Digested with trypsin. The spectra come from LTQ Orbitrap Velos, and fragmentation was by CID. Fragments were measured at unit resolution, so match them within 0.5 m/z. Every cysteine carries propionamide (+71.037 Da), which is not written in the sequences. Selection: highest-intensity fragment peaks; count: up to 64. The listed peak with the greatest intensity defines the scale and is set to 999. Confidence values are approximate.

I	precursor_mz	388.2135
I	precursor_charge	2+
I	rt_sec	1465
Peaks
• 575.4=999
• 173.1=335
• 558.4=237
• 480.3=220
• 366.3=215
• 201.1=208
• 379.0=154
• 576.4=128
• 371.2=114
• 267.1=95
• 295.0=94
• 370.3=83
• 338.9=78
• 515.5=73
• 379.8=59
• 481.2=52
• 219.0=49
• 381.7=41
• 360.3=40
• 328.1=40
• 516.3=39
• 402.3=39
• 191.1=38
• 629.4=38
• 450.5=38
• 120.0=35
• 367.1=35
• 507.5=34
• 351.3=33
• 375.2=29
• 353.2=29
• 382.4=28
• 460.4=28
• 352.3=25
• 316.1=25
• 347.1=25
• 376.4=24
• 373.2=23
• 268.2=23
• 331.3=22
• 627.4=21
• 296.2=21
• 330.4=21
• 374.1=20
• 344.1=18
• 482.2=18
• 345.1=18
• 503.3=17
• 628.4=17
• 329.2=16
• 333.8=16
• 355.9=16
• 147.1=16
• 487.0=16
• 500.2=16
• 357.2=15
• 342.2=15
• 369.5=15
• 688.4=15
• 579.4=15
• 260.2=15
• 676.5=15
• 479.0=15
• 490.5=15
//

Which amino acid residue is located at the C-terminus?
Lysine (K)

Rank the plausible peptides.
SLDEALK (98%)

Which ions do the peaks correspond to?
a2 173.1 | b2 201.1 | b3 316.1 | y3 331.3 | precursor-H2O^2 379.0 | y4 460.4 | y5-NH3 558.4 | y5 575.4 | y5 iso1 576.4 | b6 629.4

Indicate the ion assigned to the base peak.
m/z 575.4 is y5: the last 5 residues (DEALK), charge 1+.

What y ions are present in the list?
y3, y4 and y5.